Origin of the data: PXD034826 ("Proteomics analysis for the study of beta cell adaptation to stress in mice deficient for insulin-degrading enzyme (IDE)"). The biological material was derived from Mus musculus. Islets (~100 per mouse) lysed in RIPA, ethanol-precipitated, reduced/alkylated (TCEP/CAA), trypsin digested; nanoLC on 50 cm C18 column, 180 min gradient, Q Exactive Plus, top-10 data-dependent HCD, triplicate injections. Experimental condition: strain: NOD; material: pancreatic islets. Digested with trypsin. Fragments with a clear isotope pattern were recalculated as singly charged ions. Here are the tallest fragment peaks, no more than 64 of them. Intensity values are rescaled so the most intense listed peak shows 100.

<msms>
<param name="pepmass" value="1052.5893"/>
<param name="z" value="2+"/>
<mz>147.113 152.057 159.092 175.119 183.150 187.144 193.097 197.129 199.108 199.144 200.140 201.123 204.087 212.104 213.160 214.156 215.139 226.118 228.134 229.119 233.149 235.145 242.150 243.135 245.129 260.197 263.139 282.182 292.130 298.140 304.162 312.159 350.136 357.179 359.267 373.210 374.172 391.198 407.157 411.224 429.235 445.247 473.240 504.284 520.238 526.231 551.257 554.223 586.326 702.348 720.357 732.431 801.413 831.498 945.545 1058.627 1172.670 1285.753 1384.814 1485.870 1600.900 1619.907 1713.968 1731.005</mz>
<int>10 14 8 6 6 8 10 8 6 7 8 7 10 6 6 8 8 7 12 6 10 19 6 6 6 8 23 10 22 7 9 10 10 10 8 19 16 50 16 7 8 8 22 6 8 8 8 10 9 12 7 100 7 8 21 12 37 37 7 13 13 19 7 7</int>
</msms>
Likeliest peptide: VYQIDTVINLNVPFEVIK
How sure: very strong
Bonds covered: 14 of 17
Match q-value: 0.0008
Species: Mus musculus
Precursor neutral mass: 2103.164 Da
Order not fixed by the main ion series: V1-Y2, P13-E15
Fragment annotation:
y1 147.113
int VP 197.129
int IN-28 200.140
int TV 201.123
int VI 213.160
int QI-28 214.156
int IN 228.134
int ID 229.119
a2 235.145
int QI 242.150
b2-18 245.129
y2 260.197
b2 263.139
int YQ 292.130
int QID 357.179
y3 359.267
b3-17 374.172
b3 391.198
int IDTV 429.235
int VPFE 473.240
b4 504.284
int YQID 520.238
int PFEVI 586.326
b6-18 702.348
b6 720.357
y6 732.431
b7-18 801.413
y7 831.498
y8 945.545
y9 1058.627
y10 1172.670
y11 1285.753
y12 1384.814
y13 1485.870
y14 1600.900
y15 1713.968